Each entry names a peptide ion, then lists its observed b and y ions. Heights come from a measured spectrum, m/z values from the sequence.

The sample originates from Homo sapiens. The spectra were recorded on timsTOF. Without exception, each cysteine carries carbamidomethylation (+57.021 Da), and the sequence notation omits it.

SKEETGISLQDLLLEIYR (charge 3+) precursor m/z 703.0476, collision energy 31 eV
338.18 -> 37 y2+
345.18 -> 59 b3+
416.71 -> 51 b8++
451.27 -> 64 y3+
460.28 -> 39 y7++
473.25 -> 71 b9++
575.27 -> 71 b5+
580.31 -> 83 y4+
581.83 -> 51 y9++
594.79 -> 96 b11++
632.29 -> 44 b6+
638.37 -> 38 y10++
651.33 -> 78 b12++
681.89 -> 36 y11++
693.39 -> 85 y5+
707.87 -> 41 b13++
738.43 -> 49 y12++
745.37 -> 30 b7+
764.42 -> 43 b14++
806.48 -> 100 y6+
832.40 -> 44 b8+
885.48 -> 68 b16++
919.56 -> 44 y7+
945.49 -> 35 b9+
946.50 -> 30 y16++
1034.59 -> 22 y8+
1073.55 -> 36 b10+
1162.65 -> 87 y9+
1188.57 -> 18 b11+
1301.66 -> 26 b12+
1414.74 -> 34 b13+

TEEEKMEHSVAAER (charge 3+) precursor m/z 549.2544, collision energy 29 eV
231.10 -> 28 b2+
316.67 -> 52 y6++
360.14 -> 61 b3+
375.20 -> 49 y3+
385.20 -> 67 y7++
446.24 -> 44 y4+
489.18 -> 18 b4+
507.71 -> 78 b8++
515.24 -> 58 y9++
545.30 -> 100 y5+
551.23 -> 85 b9++
579.29 -> 57 y10++
632.34 -> 42 y6+
636.28 -> 35 b11++
643.81 -> 75 y11++
671.80 -> 61 b12++
708.33 -> 46 y12++
736.32 -> 10 b13++
769.40 -> 42 y7+
772.85 -> 35 y13++
877.36 -> 19 b7+
898.44 -> 26 y8+
1014.42 -> 10 b8+
1029.48 -> 17 y9+
1101.45 -> 17 b9+

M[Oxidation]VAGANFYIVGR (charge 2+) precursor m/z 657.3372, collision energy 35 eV
247.11 -> 46 b2+
318.15 -> 74 b3+
331.21 -> 100 y3+
375.17 -> 80 b4+
444.29 -> 54 y4+
607.36 -> 58 y5+
754.42 -> 50 y6+
868.47 -> 30 y7+
870.38 -> 70 b8+
939.50 -> 75 y8+
983.47 -> 43 b9+
996.53 -> 18 y9+
1067.56 -> 34 y10+
1139.56 -> 43 b11+

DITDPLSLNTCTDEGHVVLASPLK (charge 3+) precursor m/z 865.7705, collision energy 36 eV
229.12 -> 64 b2+
330.17 -> 23 b3+
357.25 -> 21 y3+
444.28 -> 40 y4+
445.19 -> 24 b4+
628.40 -> 22 y6+
632.85 -> 48 y12++
655.33 -> 63 b6+
742.36 -> 49 b7+
813.91 -> 29 y15++
855.45 -> 22 b8+
870.93 -> 53 y16++
927.47 -> 35 y17++
969.49 -> 21 b9+
970.99 -> 42 y18++
984.45 -> 22 b18++
1027.53 -> 41 y19++
1041.00 -> 30 b19++
1070.54 -> 29 b10+
1076.06 -> 100 y20++
1133.57 -> 37 y21++
1184.10 -> 37 y22++
1626.82 -> 14 y15+

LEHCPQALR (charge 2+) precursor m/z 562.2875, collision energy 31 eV
243.13 -> 71 b2+
288.20 -> 84 y2+
380.19 -> 35 b3+
540.22 -> 42 b4+
584.35 -> 76 y5+
744.38 -> 100 y6+
836.37 -> 42 b7+
881.44 -> 80 y7+

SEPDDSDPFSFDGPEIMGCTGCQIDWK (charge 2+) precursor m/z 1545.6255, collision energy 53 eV
333.19 -> 58 y2+
561.30 -> 56 y4+
746.25 -> 57 b7+
1007.46 -> 31 y8+
1167.49 -> 100 y9+
1224.47 -> 70 b11+
1224.51 -> 23 y10+
1339.50 -> 51 b12+
1355.55 -> 75 y11+
1694.73 -> 74 y14+

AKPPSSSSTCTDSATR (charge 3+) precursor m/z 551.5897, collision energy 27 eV
347.20 -> 22 y3+
405.67 -> 67 y7++
434.24 -> 46 y4+
549.26 -> 99 y5+
650.31 -> 100 y6+
655.34 -> 37 b7+
727.31 -> 53 y14++
742.37 -> 33 b8+
810.34 -> 20 y7+
843.42 -> 42 b9+
911.39 -> 39 y8+
998.42 -> 36 y9+
1003.45 -> 34 b10+
1085.45 -> 16 y10+

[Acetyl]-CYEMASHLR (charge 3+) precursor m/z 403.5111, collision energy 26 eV
288.20 -> 82 y2+
366.11 -> 92 b2+
422.21 -> 61 y7++
425.26 -> 47 y3+
495.15 -> 38 b3+
512.29 -> 60 y4+
583.33 -> 100 y5+
626.19 -> 42 b4+
714.37 -> 52 y6+
843.41 -> 46 y7+

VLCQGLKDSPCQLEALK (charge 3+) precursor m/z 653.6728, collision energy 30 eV
331.23 -> 12 y3+
373.19 -> 21 b3+
457.74 -> 71 b8++
460.28 -> 35 y4+
479.75 -> 38 y8++
501.26 -> 24 b9++
523.27 -> 13 y9++
573.36 -> 28 y5+
644.83 -> 20 y11++
701.37 -> 32 y12++
701.42 -> 25 y6+
729.88 -> 38 y13++
793.91 -> 48 y14++
861.45 -> 20 y7+
873.93 -> 100 y15++
914.48 -> 16 b8+
930.47 -> 46 y16++
958.50 -> 23 y8+
1001.51 -> 27 b9+
1160.56 -> 53 y10+

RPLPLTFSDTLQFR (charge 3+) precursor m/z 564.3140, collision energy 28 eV
254.16 -> 26 b2+
322.19 -> 47 y2+
367.25 -> 23 b3+
450.25 -> 77 y3+
563.33 -> 58 y4+
564.81 -> 45 b10++
577.38 -> 89 b5+
662.85 -> 36 y11++
664.38 -> 54 y5+
678.43 -> 89 b6+
719.39 -> 25 y12++
779.40 -> 35 y6+
825.50 -> 28 b7+
866.44 -> 100 y7+
912.53 -> 22 b8+
1013.51 -> 50 y8+
1027.56 -> 24 b9+
1114.55 -> 27 y9+
1128.60 -> 25 b10+